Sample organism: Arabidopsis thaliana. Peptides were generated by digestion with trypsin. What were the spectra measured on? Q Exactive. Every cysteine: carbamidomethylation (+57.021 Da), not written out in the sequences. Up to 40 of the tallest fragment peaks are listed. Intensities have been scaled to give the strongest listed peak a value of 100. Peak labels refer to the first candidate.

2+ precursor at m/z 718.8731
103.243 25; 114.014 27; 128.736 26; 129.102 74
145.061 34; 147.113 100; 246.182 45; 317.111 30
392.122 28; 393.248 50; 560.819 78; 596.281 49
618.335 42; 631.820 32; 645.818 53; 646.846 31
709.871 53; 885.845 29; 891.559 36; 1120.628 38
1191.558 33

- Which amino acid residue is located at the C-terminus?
  Lysine (K)

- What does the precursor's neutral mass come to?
  Result 1435.732 Da; calc: (m/z − 1.00728) × 2.

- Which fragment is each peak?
  147.113 (y(1)), 246.182 (y(2)), 393.248 (y(3)), 891.559 (y(7)), 1120.628 (y(10)), 560.819 (y(10)(2+)), 618.335 (y(11)(2+)), 646.846 (y(12)(2+)), 145.061 (b(2)), 317.111 (b(4)), 1191.558 (b(12)), 596.281 (b(12)(2+)), 645.818 (b(13)(2+)), 129.102 (y(1)-H2O), 709.871 (p-H2O(2+))

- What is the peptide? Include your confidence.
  {"SGGDGGDEKKIFVK": "99%"}

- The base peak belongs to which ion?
  m/z 147.113: y(1), the last residue (K), charge 1+.

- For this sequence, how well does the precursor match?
  The calculated m/z comes out at 718.8726, for an error of +0.7 ppm.